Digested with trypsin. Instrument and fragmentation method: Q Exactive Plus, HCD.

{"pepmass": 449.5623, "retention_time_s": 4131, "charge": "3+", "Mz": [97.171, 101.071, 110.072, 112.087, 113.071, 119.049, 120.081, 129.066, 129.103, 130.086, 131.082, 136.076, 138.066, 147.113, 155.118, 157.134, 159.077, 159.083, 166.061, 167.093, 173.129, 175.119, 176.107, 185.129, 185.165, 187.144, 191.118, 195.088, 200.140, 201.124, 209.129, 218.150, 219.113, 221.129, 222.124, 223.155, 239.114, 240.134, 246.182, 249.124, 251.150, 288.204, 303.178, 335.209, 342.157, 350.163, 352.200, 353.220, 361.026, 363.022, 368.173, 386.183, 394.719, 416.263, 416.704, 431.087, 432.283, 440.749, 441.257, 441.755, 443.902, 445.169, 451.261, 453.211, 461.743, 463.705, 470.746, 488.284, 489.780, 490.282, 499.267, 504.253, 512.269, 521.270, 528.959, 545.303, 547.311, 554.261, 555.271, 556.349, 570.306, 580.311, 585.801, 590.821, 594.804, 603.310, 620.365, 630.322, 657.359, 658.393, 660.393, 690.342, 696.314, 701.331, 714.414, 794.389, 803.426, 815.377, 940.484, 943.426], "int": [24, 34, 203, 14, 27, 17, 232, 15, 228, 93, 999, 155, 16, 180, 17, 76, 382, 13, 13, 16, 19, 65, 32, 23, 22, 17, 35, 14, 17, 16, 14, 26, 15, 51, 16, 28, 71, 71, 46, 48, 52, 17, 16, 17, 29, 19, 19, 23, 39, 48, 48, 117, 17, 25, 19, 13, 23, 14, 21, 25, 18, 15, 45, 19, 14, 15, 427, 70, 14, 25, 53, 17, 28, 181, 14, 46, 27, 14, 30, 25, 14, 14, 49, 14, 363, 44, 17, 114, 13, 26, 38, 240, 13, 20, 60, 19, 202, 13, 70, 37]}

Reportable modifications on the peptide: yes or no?
No.

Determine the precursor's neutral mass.
Using (m/z − 1.00728) × 3, the mass is 1345.665 Da.

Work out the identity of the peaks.
Q immonium	101.071
H immonium	110.072
F immonium	120.081
y1-H2O	129.103
y1-NH3	130.086
a2	131.082
y1	147.113
b2	159.077
internal LS-CO	173.129
internal AF-CO	191.118
internal LS	201.124
internal AF	219.113
internal FT-CO	221.129
internal HL-CO	223.155
internal TH	239.114
y2	246.182
internal FT	249.124
internal HL	251.150
internal THL	352.200
internal FTH-H2O	368.173
internal FTH	386.183
internal SDNQ	445.169
internal HLSD	453.211
y8-H2O++	461.743
y8++	470.746
y4	488.284
internal FTHL	499.267
y9-H2O++	512.269
y9++	521.270
y10-H2O++	585.801
y10++	594.804
y5	603.310
y11++	630.322
y6	690.342
y7	803.426
y8	940.484

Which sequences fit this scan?
SAFTHLSDNQVK
P(correct): 99%
Could also be: -

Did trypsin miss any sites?
There are none.

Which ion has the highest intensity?
m/z 131.082 is a2: the first 2 residues (SA), charge 1+, minus CO.

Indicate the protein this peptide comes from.
Exportin-1 (emb, Q9TVM2), residues 975 to 986.